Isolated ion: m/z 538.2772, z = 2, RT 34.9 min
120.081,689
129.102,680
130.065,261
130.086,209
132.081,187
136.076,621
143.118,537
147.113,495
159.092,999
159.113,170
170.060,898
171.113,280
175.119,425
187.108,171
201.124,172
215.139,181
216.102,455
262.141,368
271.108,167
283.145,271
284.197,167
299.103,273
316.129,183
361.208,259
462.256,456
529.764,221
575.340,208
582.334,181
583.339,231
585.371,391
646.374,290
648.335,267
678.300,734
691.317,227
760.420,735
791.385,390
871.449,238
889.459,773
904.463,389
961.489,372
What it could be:
* WENALTVDK (very high, 99%)
Formula: C48H74N12O16
Error: +4.9 ppm
Explained intensity: 40%
Cleavages seen: 8 of 8
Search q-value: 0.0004
Stretches of unproven order: none
Explained peaks:
159.092 → imm W
889.459 → y8+
760.420 → y7+
129.102 → y1-H2O+
147.113 → y1+
462.256 → y4+
262.141 → y2+
646.374 → y6+
361.208 → y3+
871.449 → y8-H2O+
529.764 → precursor-NH3++
130.086 → y1-NH3+
575.340 → y5+
316.129 → b2+

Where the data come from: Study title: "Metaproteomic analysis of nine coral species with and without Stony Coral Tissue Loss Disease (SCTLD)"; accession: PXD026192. The sample: organism: Pseudodiploria strigosa; material: coral nubbin (tissue with skeleton). Digestion enzyme: trypsin. Acquisition instrument: Orbitrap Fusion Lumos.